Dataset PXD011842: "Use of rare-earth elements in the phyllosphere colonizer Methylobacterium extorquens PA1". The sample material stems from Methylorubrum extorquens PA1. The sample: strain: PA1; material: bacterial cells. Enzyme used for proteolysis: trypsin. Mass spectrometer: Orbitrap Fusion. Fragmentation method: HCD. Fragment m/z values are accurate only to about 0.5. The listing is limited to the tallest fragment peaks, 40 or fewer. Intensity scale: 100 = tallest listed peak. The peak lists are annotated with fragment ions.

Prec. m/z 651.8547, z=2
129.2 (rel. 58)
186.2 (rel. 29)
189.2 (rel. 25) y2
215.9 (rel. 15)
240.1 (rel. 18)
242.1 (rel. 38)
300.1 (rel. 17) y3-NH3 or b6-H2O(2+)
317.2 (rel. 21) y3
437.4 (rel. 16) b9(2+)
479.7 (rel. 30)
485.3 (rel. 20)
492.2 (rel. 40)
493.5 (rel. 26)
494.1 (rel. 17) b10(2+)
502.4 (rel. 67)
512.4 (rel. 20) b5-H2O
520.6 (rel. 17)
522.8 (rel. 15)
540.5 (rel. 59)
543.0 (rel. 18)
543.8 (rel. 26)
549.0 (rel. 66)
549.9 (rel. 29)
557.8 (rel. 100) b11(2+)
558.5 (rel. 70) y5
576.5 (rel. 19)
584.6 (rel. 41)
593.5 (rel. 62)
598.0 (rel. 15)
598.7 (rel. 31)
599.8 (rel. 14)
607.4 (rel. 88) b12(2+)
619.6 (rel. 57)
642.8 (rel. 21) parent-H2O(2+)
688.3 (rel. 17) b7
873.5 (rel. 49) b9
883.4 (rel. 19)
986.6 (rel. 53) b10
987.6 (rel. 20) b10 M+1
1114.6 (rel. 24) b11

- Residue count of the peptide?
  Its length is 13 residues.

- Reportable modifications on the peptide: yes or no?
  No, none.

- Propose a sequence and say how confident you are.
  1) KSGKESAGQLQVA (prob. 99%)

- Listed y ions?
  y2, y3 and y5.

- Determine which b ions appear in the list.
  b7, b9, b10, b11 and b12.

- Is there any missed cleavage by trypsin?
  The peptide has 2, after K1 and K4.